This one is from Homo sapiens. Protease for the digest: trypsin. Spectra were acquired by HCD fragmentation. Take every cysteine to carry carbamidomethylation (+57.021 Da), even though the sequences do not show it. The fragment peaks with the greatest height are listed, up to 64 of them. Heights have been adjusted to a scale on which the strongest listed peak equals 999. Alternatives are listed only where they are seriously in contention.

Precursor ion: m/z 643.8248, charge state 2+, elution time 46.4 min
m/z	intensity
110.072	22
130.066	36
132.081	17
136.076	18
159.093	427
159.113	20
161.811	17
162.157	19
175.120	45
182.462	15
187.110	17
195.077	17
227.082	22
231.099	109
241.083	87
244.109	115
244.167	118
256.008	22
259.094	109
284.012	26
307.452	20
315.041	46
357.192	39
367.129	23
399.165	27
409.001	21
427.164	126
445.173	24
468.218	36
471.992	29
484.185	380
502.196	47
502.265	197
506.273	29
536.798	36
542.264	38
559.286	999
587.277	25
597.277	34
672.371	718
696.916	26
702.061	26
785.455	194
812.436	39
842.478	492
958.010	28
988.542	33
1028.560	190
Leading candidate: EEWGLLGPTQ[+0.9840]R
Estimated probability: 99%
Calculated mass: 1285.6303 Da | Share of listed intensity explained: 84% | Cleavages seen: 7 of 10 | Protein: Neurotrophin receptor-interacting factor homolog (ZNF274, Q96GC6) | Location: 299-309 | Protein's organism: Homo sapiens
Annotated peaks: [(175.120, "y_1"), (502.265, "y_4"), (559.286, "y_5"), (672.371, "y_6"), (785.455, "y_7"), (842.478, "y_8"), (1028.560, "y_9"), (259.094, "b_2"), (445.173, "b_3"), (502.196, "b_4"), (542.264, "y_5-NH3"), (506.273, "y_9-NH3^2+"), (241.083, "b_2-H2O"), (427.164, "b_3-H2O"), (484.185, "b_4-H2O"), (231.099, "a_2"), (244.109, "internal-WG"), (357.192, "internal-WGL"), (159.093, "imm. W")]